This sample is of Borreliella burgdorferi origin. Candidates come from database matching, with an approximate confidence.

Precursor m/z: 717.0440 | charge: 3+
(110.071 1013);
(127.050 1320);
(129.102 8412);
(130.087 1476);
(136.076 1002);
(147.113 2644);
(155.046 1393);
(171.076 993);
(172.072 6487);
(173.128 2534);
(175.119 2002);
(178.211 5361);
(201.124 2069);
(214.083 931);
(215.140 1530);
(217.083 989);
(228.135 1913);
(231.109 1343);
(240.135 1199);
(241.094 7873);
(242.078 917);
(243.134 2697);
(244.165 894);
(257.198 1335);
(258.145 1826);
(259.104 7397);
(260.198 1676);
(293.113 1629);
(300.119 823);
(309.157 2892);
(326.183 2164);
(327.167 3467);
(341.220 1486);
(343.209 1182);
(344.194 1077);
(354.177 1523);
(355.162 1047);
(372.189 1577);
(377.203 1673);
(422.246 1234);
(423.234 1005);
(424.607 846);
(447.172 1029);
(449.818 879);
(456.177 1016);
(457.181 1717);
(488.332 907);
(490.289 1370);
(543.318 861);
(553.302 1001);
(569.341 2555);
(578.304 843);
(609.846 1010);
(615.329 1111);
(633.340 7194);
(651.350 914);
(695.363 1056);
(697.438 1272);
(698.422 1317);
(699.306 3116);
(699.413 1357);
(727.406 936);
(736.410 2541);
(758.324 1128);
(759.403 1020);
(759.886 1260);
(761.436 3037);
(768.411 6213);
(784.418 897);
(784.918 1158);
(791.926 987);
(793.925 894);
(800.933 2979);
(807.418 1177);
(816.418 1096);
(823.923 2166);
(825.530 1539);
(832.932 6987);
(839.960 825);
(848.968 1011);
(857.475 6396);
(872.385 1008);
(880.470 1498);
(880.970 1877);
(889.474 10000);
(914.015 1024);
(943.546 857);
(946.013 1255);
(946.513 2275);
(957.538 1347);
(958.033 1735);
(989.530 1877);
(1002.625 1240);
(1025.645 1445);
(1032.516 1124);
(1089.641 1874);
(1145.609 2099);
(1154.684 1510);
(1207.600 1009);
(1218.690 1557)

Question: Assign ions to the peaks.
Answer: y1 = 147.113, y5 = 633.340, y6 = 761.436, y9 = 1089.641, y10 = 1218.690, y10(2+) = 609.846, y13(2+) = 768.411, y14(2+) = 832.932, y15(2+) = 889.474, y16(2+) = 946.013, y17(2+) = 989.530, b2 = 172.072, b3 = 259.104, b4 = 372.189, b15(2+) = 807.418, y1-H2O = 129.102, y1-NH3 = 130.087, y2-H2O = 257.198, y5-CH4SO = 569.341, y6-CH4SO = 697.438, y7-CH4SO = 825.530, y9-CH4SO = 1025.645, y10-CH4SO = 1154.684, y13-CH4SO(2+) = 736.410, y13-H2O(2+) = 759.403, y14-CH4SO(2+) = 800.933, y14-H2O(2+) = 823.923, y15-CH4SO(2+) = 857.475, y15-H2O(2+) = 880.470, y16-CH4SO(2+) = 914.015, y17-CH4SO(2+) = 957.538, b2-NH3 = 155.046, b3-H2O = 241.094, b3-NH3 = 242.078, b4-H2O = 354.177, b4-NH3 = 355.162, a3 = 231.109, a4 = 344.194, internal-SI-CO = 173.128, internal-SI = 201.124, internal-LE-CO = 215.140, internal-SE = 217.083, internal-LE = 243.134, internal-ETSE = 447.172, y15-H2O(2+) iso1 = 880.970, y16(2+) iso1 = 946.513, y17-CH4SO(2+) iso1 = 958.033

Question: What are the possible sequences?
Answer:
* GNSILETSEESIKKPM[+15.9949]NKK (99%)

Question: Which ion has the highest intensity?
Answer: m/z 889.474 is assigned as y15(2+), that is, the last 15 residues (LETSEESIKKPMNKK), charge 2+.

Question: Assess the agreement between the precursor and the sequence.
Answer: theoretical_mz=717.0438; error=+0.2 ppm.